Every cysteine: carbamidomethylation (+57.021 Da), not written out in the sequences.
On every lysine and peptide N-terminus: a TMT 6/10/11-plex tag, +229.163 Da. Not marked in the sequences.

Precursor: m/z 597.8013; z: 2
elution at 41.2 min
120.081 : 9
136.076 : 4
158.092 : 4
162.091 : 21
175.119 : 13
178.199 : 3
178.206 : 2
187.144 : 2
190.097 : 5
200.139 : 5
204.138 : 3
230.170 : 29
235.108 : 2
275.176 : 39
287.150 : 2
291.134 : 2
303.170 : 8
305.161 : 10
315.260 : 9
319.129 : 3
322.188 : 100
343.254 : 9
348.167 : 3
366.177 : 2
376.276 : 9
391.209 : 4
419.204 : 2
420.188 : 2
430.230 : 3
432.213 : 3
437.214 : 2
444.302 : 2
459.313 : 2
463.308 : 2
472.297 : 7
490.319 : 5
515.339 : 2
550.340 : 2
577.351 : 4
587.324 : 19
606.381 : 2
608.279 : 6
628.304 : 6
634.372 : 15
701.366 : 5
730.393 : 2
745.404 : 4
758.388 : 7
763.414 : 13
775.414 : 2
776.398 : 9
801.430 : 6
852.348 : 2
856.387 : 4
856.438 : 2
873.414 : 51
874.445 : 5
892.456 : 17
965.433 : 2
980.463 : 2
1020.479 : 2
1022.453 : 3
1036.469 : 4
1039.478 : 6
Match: IEDNGN[+0.9840]FR, probability 99%
Elemental formula: C48[13C]4H80N13[15N]O18
Share of listed intensity explained: 56%
Bonds covered: 7 of 7
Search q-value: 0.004
Marked peaks:
| m/z | ion |
|---|---|
| 120.08 | imm F |
| 158.09 | y1-NH3+ |
| 175.12 | y1+ |
| 230.17 | tag ion |
| 305.16 | y2-NH3+ |
| 315.26 | a1+ |
| 322.19 | y2+ |
| 343.25 | b1+ |
| 419.20 | y3-H2O+ |
| 420.19 | y3-NH3+ |
| 437.21 | y3+ |
| 444.30 | a2+ |
| 472.30 | b2+ |
| 587.32 | b3+ |
| 608.28 | y5+ |
| 701.37 | b4+ |
| 730.39 | a5+ |
| 758.39 | b5+ |
| 852.35 | y7+ |
| 856.39 | b6-NH3+ |
| 873.41 | b6+ |
| 1020.48 | b7+ |

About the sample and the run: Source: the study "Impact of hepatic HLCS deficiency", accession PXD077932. Origin (species): Mus musculus. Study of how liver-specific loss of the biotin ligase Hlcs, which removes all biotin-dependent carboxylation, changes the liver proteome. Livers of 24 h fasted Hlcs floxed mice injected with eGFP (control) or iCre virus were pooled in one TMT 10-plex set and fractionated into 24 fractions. Protein digestion was performed with trypsin. The measurements used Orbitrap Fusion Lumos as the mass spectrometer and HCD for fragmentation.